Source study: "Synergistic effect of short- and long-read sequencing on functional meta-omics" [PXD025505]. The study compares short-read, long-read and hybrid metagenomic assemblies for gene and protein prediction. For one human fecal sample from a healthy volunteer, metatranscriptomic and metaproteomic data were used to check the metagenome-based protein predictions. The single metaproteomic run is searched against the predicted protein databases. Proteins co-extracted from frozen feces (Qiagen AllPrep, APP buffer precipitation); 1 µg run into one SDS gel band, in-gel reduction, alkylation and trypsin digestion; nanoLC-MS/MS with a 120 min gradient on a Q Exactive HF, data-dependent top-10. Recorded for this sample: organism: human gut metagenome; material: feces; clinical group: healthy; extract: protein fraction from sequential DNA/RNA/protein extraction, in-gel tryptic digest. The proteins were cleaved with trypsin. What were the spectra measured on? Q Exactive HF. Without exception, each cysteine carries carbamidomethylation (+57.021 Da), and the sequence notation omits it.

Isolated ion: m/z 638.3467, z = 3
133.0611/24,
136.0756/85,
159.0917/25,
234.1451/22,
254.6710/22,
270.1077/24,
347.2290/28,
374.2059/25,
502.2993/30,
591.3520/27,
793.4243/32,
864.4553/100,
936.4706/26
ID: EASFKPYIIAAMIMLSK 0.90
Modified residues: none | Elemental formula: C89H145N19O23S2 | Monoisotopic mass: 1912.0202 Da | Intensity explained: 85% | Bonds covered: 6 of 16 | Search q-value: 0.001 | Observed mass: 1912.018 Da | Stretches of unproven order: E1-I8, A11-M12, I13-M14, S16-K17
Labelled peaks:
* 136.0756 = immonium Y
* 234.1451 = y2
* 270.1077 = b3-H2O
* 347.2290 = y3
* 374.2059 = int. PYI
* 502.2993 = int. KPYI
* 591.3520 = y5
* 793.4243 = y7
* 864.4553 = y8
* 936.4706 = b8